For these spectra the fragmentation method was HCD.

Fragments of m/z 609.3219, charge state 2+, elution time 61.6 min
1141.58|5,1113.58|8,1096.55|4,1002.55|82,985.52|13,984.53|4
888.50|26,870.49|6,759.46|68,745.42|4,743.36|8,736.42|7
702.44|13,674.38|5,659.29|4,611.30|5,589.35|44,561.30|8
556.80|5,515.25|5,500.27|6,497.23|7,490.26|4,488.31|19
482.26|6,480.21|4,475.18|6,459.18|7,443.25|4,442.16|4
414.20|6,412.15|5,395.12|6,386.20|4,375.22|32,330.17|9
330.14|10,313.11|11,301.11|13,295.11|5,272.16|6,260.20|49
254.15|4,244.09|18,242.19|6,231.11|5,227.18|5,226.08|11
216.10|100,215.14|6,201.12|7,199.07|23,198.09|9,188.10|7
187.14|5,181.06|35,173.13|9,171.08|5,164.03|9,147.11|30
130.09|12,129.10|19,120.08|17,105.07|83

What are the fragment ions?
129.10,y1-H2O
130.09,y1-NH3
147.11,y1
187.14,internal LT-CO
188.10,a2
198.09,b2-H2O
199.07,b2-NH3
215.14,internal LT
216.10,b2
226.08,internal NE-H2O
242.19,y2-H2O
244.09,internal NE
254.15,internal GLT-H2O
260.20,y2
272.16,internal GLT
301.11,internal NEG
313.11,b3-NH3
330.14,b3
330.17,internal TID
375.22,y3
442.16,b4-NH3
443.25,internal LTID
459.18,b4
488.31,y4
556.80,y10-H2O 2+
589.35,y5
702.44,y6
759.46,y7
870.49,y8-H2O
888.50,y8
984.53,y9-H2O
985.52,y9-NH3
1002.55,y9
1113.58,y10-NH3

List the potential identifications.
1) SQNEGLTIDLK - 99%